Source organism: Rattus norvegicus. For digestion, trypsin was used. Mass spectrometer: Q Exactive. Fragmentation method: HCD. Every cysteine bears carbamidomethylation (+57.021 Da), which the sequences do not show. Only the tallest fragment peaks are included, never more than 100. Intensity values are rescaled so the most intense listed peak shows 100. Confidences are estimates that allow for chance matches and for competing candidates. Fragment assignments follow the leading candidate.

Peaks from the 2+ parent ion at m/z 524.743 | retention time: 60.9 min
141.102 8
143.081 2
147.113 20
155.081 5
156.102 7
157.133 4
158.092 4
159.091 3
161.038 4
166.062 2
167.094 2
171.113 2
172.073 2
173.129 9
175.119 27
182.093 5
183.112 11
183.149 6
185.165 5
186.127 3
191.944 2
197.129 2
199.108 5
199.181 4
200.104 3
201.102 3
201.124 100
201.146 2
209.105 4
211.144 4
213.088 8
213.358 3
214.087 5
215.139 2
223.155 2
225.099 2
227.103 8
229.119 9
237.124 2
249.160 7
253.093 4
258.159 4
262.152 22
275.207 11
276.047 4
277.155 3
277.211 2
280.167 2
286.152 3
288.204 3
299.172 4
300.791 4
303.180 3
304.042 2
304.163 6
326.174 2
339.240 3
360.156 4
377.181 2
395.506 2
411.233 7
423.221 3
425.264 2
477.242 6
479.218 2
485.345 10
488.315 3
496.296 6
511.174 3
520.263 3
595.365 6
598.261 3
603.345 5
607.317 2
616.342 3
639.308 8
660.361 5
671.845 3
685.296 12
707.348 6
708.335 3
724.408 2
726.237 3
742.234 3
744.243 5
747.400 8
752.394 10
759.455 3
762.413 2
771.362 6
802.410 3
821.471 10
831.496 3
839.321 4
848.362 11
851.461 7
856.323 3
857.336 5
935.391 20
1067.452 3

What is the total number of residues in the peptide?
It has 8 residues.

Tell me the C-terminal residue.
R = arginine.

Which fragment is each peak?
y1 at 175.119, y2 at 304.163, y4 at 598.261, y5 at 685.296, y6 at 848.362, y7 at 935.391, b2 at 201.124, y1-NH3 at 158.092, y2-H2O at 286.152, b2-H2O at 183.112, a2 at 173.129

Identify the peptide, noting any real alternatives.
ISYSYMER
Probability: 0.99
Other candidates: none found

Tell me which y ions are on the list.
y1, y2, y4, y5, y6 and y7.

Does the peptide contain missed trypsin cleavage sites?
Missed sites: 0.

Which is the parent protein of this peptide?
Epoxide hydrolase 1 (Ephx1, P07687), residues 421 to 428.